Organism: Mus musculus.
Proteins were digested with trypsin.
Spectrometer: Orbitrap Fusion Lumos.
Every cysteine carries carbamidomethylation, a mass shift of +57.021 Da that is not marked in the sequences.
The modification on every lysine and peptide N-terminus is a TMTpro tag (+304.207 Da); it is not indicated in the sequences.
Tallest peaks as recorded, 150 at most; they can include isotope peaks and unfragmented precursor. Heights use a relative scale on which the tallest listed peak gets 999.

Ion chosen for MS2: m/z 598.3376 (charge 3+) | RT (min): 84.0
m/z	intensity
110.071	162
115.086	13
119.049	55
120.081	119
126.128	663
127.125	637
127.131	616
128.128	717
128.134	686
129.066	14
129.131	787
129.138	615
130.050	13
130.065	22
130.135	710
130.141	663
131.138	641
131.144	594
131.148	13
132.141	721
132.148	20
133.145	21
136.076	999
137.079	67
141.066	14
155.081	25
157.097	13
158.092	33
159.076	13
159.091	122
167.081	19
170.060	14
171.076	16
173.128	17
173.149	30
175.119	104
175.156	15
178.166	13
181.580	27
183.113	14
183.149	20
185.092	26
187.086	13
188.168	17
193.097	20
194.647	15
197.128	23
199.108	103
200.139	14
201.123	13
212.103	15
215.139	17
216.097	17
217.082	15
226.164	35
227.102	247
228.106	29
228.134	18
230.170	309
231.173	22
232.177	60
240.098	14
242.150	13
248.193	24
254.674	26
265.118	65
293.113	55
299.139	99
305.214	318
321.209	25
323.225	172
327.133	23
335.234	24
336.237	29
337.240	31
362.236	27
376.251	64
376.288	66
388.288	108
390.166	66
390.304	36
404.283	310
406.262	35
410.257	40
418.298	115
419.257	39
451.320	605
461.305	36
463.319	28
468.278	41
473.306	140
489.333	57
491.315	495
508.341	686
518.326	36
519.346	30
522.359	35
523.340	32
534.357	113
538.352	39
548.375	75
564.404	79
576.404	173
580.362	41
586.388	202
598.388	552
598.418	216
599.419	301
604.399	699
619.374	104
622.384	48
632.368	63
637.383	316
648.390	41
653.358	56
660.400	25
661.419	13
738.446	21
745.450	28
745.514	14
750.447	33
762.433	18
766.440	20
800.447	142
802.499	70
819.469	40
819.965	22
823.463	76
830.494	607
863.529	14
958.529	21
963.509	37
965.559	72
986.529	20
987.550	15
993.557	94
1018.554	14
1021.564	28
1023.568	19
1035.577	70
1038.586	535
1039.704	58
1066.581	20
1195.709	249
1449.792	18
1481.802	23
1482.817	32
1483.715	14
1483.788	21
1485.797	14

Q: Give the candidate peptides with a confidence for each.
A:
* VSIPEYYEGK: 99%

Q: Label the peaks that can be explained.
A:
mz,ion
126.128,reporter
127.125,reporter
127.131,reporter
128.128,reporter
128.134,reporter
129.131,reporter
129.138,reporter
130.135,reporter
130.141,reporter
131.138,reporter
131.144,reporter
131.148,reporter
132.141,reporter
132.148,reporter
133.145,reporter
136.076,Y immonium
137.079,Y immonium+i
173.128,internal SI-CO
183.113,internal SI-H2O
199.108,internal PE-CO
201.123,internal SI
226.164,y1²⁺
227.102,internal PE
228.106,internal PE+i
254.674,y2²⁺
265.118,internal EY-CO
293.113,internal EY
299.139,internal YY-CO
305.214,intact tag
327.133,internal YY
376.288,a1
390.166,internal PEY
404.283,b1
451.320,y1
463.319,a2
473.306,b2-H2O
491.315,b2
508.341,y2
576.404,a3
586.388,b3-H2O
604.399,b3
619.374,y3-H2O
637.383,y3
800.447,y4
802.499,a5
830.494,b5
963.509,y5
965.559,a6
993.557,b6

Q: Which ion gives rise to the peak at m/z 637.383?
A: m/z 637.383: y3, the last 3 residues (EGK), charge 1+.

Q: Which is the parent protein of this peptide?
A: Fatty acyl-CoA reductase 1 (Far1, Q922J9), residues 2 to 11.